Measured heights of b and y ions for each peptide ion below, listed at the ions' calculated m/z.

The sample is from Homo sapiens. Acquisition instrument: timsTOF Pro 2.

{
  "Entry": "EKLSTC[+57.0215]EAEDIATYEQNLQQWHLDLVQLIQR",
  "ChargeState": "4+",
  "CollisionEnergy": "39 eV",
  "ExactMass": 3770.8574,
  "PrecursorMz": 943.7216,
  "mz_values": [529.346, 657.404, 756.473, 919.419, 1048.462, 1162.611, 1163.489, 1213.135, 1347.610, 1362.709],
  "intensity_values": [416, 366, 999, 166, 866, 366, 183, 450, 633, 166],
  "ann": ["y4", "y5", "y6", "b8", "b9", "y18 2+", "b10", "y19 2+", "b12", "y22 2+"]
}

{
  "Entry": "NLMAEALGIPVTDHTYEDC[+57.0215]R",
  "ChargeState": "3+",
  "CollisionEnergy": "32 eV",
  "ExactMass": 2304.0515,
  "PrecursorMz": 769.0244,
  "mz_values": [228.134, 335.150, 359.175, 430.212, 450.177, 548.212, 559.254, 630.292, 648.270, 696.796, 743.376, 753.338, 781.849, 838.391, 873.909, 913.481, 938.431, 973.949, 980.389, 1039.469, 1095.416, 1196.464, 1295.532, 1392.585],
  "intensity_values": [419, 419, 176, 441, 316, 198, 588, 507, 198, 735, 389, 272, 514, 492, 742, 73, 73, 478, 338, 999, 323, 154, 176, 367],
  "ann": ["b2", "y2", "b3", "b4", "y3", "y8 2+", "b5", "b6", "y10 2+", "y11 2+", "b7", "y12 2+", "y13 2+", "y14 2+", "y15 2+", "b9", "y16 2+", "y17 2+", "y7", "y18 2+", "y8", "y9", "y10", "y11"]
}

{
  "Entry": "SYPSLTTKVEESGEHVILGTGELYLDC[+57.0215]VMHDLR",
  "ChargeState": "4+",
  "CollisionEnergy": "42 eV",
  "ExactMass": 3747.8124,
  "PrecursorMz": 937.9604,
  "mz_values": [288.203, 336.168, 403.230, 523.231, 540.289, 618.311, 671.329, 717.847, 770.398, 810.879, 823.389, 872.923, 878.462, 929.465, 946.456, 986.007, 1002.998, 1045.455, 1121.061, 1158.074, 1158.539, 1214.616, 1410.203],
  "intensity_values": [352, 816, 788, 141, 436, 155, 295, 422, 338, 563, 929, 155, 141, 436, 394, 478, 746, 183, 999, 577, 591, 211, 760],
  "ann": ["y2", "y5 2+", "y3", "y8 2+", "y4", "b11 2+", "y5", "y11 2+", "y6", "y13 2+", "b15 2+", "b16 2+", "b8", "b17 2+", "y16 2+", "b18 2+", "y17 2+", "y8", "y19 2+", "b22 2+", "y9", "b23 2+", "b26 2+"]
}

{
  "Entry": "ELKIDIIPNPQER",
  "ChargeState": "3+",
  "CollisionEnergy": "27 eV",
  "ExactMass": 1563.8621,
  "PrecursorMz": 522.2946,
  "mz_values": [265.140, 300.174, 304.162, 370.688, 432.220, 484.313, 529.273, 597.828, 599.340, 643.316, 712.424, 740.369, 825.508, 853.453],
  "intensity_values": [319, 523, 235, 654, 194, 350, 638, 235, 230, 324, 392, 999, 105, 52],
  "ann": ["y4 2+", "b5 2+", "y2", "y6 2+", "y3", "b4", "y4", "y10 2+", "b5", "y5", "b6", "y6", "b7", "y7"]
}